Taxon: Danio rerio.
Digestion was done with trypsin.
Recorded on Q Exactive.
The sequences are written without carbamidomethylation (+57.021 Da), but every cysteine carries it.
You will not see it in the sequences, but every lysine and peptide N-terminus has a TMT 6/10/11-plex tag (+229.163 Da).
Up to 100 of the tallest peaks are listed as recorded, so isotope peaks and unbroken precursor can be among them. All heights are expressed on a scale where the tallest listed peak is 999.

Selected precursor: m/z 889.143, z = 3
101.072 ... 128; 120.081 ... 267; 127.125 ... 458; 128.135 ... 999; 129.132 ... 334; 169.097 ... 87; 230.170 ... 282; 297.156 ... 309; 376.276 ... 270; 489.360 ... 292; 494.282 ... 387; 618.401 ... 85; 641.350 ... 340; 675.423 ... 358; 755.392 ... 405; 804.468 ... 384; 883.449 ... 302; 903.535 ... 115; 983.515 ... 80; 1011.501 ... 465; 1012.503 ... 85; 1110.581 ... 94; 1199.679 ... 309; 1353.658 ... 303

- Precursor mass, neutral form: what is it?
  2664.407 Da. Working: subtract the proton mass 1.00728 from the m/z, then multiply by 3.

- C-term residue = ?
  The residue is lysine (K).

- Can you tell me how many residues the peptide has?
  The peptide has 20 residues.

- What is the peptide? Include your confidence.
  * TYFNQQVGADLPAQVEGELK, probability 0.99

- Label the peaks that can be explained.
  y1+ 376.276 | y2+ 489.360 | y3+ 618.401 | y4+ 675.423 | y5+ 804.468 | y6+ 903.535 | y9+ 1199.679 | b2+ 494.282 | b3+ 641.350 | b4+ 755.392 | b5+ 883.449 | b6+ 1011.501 | b7+ 1110.581 | b10+ 1353.658 | a6+ 983.515 | PA internal 169.097 | PAQ internal 297.156 | imm. Q 101.072 | imm. F 120.081 | cleaved tag 230.170 | tag reporter 127.125 | tag reporter 128.135 | tag reporter 129.132 | b6+ M+1 1012.503

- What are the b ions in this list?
  b2, b3, b4, b5, b6, b7 and b10.

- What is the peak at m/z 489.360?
  m/z 489.360 is identified as y2+, representing the last 2 residues (LK), charge 1+.